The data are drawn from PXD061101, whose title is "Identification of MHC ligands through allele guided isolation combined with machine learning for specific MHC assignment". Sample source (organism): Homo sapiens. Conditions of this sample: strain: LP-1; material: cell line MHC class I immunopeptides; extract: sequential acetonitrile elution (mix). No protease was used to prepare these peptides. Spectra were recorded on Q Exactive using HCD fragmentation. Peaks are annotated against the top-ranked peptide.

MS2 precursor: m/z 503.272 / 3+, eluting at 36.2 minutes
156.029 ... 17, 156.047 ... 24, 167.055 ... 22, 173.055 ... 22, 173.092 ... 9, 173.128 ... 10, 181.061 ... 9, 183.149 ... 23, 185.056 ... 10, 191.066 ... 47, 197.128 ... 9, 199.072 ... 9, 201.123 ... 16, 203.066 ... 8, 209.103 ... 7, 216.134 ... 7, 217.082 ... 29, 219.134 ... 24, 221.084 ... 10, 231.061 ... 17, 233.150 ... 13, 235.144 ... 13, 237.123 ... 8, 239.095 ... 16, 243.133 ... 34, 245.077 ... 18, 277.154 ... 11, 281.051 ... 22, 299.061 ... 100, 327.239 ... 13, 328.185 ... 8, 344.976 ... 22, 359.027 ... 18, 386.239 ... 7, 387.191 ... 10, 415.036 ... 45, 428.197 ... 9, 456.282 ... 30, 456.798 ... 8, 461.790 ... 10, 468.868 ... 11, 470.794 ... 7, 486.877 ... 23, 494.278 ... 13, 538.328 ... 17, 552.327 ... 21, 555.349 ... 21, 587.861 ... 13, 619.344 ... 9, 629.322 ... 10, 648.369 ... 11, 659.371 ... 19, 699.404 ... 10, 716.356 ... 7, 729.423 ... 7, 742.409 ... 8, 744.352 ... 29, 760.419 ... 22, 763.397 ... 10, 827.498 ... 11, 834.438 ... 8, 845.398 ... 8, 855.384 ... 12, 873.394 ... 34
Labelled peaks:
ion	m/z
y_2	191.07
b_4	456.28
y_2-H2O	173.06
b_5	555.35
b_10²⁺	552.33
b_12²⁺	659.37
b_5-NH3	538.33
b_3	327.24
b_8	827.50
b_7	699.40
b_9-H2O²⁺	461.79
int VVE	328.19
b_9²⁺	470.79
int GSKI	386.24
Peptide: KVVEVGSKIYVDDG - 0.99
Mods: none
Theoretical neutral mass: 1506.7930 Da
Matched intensity: 22%
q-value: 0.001
Protein's organism: Homo sapiens
Order taken from the database: K1-V3, G6-S7, V11-D12, D13-G14